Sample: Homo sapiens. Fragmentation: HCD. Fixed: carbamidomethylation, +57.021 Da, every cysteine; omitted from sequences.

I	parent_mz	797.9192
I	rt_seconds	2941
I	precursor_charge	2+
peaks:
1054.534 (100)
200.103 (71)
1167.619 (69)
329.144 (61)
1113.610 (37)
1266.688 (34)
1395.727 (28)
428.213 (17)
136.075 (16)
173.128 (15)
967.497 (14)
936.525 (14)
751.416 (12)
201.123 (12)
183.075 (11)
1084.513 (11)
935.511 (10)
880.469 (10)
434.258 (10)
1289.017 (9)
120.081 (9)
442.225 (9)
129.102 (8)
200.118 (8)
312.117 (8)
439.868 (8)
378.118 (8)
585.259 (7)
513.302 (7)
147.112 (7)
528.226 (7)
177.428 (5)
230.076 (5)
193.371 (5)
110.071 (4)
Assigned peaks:
147.112,y1 +K
434.258,y4 +SLS
880.469,y8
967.497,y9 +S
1054.534,y10 +S
1167.619,y11 +L
1266.688,y12 +V
1395.727,y13 +E
200.103,b2 +AQ
329.144,b3 +E
428.213,b4 +V
129.102,y1-18
183.075,b2-17
312.117,b3-17
173.128,int. LS-28
201.123,int. LS
120.081,imm(F)
Best hit: AQEVLSSEGFLSLSK (confidence 99%)
Chemical formula: C70H115N17O25 | Error: -0.7 ppm | Matched intensity: 73% | Cleavages seen: 8 of 14 | Species: Homo sapiens | Precursor neutral mass: 1593.824 Da